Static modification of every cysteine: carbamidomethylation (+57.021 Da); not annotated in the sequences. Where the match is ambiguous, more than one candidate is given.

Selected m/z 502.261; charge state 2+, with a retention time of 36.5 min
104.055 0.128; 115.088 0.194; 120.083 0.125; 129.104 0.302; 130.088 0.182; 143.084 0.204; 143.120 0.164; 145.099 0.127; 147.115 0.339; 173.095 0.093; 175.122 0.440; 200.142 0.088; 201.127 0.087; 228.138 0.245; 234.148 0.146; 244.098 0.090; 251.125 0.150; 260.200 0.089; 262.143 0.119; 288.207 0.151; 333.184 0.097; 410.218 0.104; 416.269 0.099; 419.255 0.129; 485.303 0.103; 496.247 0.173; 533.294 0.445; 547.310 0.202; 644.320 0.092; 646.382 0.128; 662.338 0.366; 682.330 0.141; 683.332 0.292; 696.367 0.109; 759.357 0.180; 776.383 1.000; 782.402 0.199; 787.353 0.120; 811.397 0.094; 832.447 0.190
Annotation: 175.122 is y1 +R; 288.207 is y2 +I; 533.294 is y4 +NM; 662.338 is y5 +E; 776.383 is y6 +N; 228.138 is b3 +GGI; 759.357 is y6-NH3; 200.142 is a3; 244.098 is internal NE; 104.055 is M immonium
Top hit: GGINENMIR
How sure: very strong
Cleavages seen: 5 of 8
Measured neutral mass: 1002.507 Da
Residues whose order the peaks leave open: G1-I3, N6-M7
Probably mixed in: ATGEVMAIGR, charge 2, m/z 502.77; its peaks: 173.095 is b2; 416.269 is y4; 547.310 is y5; 646.382 is y6; 832.447 is y8

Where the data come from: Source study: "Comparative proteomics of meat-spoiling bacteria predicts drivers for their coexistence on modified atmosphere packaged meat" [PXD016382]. Recorded for this sample: material: bacterial cells; medium: meat simulation medium; time: exponential growth phase. Enzyme used for proteolysis: trypsin. The fragmentation method was HCD, and the measurements were made on Q Exactive HF-X.